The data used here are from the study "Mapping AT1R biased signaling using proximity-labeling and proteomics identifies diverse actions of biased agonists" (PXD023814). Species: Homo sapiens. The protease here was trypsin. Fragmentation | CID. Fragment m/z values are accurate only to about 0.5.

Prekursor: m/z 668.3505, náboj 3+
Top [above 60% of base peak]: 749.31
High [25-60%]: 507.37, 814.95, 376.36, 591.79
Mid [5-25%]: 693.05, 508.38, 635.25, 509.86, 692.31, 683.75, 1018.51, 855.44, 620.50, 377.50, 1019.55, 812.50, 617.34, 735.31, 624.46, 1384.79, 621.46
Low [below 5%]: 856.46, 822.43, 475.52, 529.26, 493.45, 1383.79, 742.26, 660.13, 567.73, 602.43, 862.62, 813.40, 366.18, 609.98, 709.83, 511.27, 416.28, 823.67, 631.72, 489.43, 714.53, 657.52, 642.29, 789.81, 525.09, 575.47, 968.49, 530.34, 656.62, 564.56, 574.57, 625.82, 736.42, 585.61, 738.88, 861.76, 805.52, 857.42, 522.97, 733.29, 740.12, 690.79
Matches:
* [+229.1629]-WPNDIYYSDLMK[+229.1629], probability 0.99
Calculated monoisotopic mass: 2002.0276 Da | Precursor error: +1.0 ppm | Matched intensity: 70% | Cleavages seen: 9 of 11 | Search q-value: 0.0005 | Organism: Homo sapiens | Order not shown by the fragments: P2-D4
Explained peaks: 376.36 y1; 377.50 y1 iso1; 416.28 b1; 493.45 y6²⁺; 507.37 y2; 508.38 y2 iso1; 509.86 b6²⁺; 591.79 b7²⁺; 602.43 y3-H2O; 620.50 y3; 621.46 y3 iso1; 635.25 b8²⁺; 683.75 b9-H2O²⁺ or b9-NH3²⁺; 692.31 b9²⁺; 735.31 y4; 736.42 y4 iso1; 742.26 b4; 749.31 b10²⁺; 822.43 y5; 855.44 b5; 856.46 b5 iso1; 968.49 y6-NH3; 1018.51 b6; 1019.55 b6 iso1; 1383.79 b9